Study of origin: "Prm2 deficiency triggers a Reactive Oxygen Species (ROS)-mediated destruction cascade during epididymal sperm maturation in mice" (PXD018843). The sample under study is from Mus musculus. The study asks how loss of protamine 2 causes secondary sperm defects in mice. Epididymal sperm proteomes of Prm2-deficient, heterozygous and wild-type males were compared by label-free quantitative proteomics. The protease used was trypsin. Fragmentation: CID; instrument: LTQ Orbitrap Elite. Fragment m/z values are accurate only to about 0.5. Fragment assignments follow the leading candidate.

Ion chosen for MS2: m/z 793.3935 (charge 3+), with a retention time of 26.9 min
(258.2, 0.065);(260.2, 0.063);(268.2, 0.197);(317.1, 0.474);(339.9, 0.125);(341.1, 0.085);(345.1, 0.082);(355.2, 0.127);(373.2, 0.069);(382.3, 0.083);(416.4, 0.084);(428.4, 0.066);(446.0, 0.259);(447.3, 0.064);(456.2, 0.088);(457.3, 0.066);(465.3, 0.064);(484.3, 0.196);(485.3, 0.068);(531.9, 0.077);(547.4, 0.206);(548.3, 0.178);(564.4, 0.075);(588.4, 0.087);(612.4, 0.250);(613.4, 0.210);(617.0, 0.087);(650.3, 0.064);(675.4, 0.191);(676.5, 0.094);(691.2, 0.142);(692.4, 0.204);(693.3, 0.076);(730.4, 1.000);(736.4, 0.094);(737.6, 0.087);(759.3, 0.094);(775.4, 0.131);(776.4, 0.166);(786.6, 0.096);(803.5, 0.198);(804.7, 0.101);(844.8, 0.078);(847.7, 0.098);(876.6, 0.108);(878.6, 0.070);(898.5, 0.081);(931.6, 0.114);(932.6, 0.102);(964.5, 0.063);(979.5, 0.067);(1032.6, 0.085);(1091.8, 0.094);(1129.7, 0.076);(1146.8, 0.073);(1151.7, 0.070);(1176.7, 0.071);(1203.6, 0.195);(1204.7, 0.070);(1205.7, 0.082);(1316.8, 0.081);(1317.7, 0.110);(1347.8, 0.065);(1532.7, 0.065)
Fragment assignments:
m/z 317.1: y3
m/z 547.4: y5
m/z 675.4: y6
m/z 803.5: y7
m/z 931.6: y8
m/z 1032.6: y9
m/z 1146.8: y10
m/z 1203.6: y11
m/z 1316.8: y12
m/z 1532.7: y14
m/z 1091.8: y20^2
m/z 268.2: b3
m/z 355.2: b4
m/z 484.3: b5
m/z 612.4: b6
m/z 531.9: b10^2
m/z 588.4: b11^2
m/z 617.0: b12^2
m/z 428.4: y4-H2O
m/z 786.6: y7-NH3
m/z 1129.7: y10-NH3
m/z 692.4: b7-NH3
m/z 456.2: a5
m/z 485.3: b5 isotope
m/z 676.5: y6 isotope
m/z 693.3: b7-NH3 isotope
m/z 804.7: y7 isotope
m/z 1204.7: y11 isotope
Match: PVASEQPHSELGNTQQQTELGK (secure)
Formula: C99H160N30O38
Calculated mass: 2377.1510 Da
Error: +3.2 ppm
Explained intensity: 46%
Bonds covered: 15 of 21
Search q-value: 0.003
Protein match: Fructose-bisphosphate aldolase (Aldoa, A6ZI44)
Neutral mass: 2377.159 Da
Order not shown by the fragments: P1-V2, P7-H8, S9-E10, T18-E19, L20-K22